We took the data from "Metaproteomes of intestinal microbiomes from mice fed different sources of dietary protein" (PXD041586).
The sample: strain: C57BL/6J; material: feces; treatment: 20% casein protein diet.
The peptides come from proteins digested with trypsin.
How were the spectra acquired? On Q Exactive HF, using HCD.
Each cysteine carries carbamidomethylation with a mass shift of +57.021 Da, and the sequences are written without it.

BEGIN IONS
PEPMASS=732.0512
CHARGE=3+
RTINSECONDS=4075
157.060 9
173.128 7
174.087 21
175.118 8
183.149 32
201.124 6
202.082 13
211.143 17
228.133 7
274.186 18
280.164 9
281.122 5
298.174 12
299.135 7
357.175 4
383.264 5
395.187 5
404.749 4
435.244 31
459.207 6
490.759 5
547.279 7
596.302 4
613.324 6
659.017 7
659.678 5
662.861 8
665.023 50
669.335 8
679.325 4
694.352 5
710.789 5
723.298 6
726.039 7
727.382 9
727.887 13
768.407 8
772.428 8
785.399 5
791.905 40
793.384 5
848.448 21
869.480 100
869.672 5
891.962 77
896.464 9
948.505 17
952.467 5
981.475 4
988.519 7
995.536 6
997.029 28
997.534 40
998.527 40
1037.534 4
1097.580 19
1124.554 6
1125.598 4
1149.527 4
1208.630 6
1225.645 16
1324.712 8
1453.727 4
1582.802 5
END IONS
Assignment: NSPLSIEEVQVEPPKSGEVR 0.99
Modified residues: none
Molecular formula: C94H156N26O34
Monoisotopic mass: 2193.1277 Da
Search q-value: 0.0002
Order not fixed by the main ion series: N1-S2, P14-K15, S16-G17
Fragment ions: 173.128 [LS-CO internal]; 174.087 [a2]; 175.118 [y1]; 183.149 [PL-CO internal]; 201.124 [LS internal]; 202.082 [b2]; 211.143 [PL internal]; 228.133 [VQ internal]; 274.186 [y2]; 280.164 [SPL-H2O internal]; 281.122 [b3-H2O]; 298.174 [SPL internal]; 299.135 [b3]; 357.175 [EVQ internal]; 395.187 [b4-NH3]; 435.244 [y8++]; 459.207 [SIEE internal]; 490.759 [y9-H2O++]; 547.279 [y5]; 596.302 [PPKSGE internal]; 613.324 [y11++]; 662.861 [y12++]; 665.023 [y18+++]; 726.039 [parent-H2O+++]; 727.382 [y13++]; 727.887 [y13++ 13C]; 772.428 [y7]; 791.905 [y14++]; 848.448 [y15++]; 869.480 [y8]; 891.962 [y16++]; 896.464 [b17++]; 948.505 [y17++]; 952.467 [b9-NH3]; 988.519 [y18-NH3++]; 997.029 [y18++]; 997.534 [y18++ 13C]; 998.527 [y9]; 1097.580 [y10]; 1208.630 [y11-NH3]; 1225.645 [y11]; 1324.712 [y12]; 1582.802 [y14]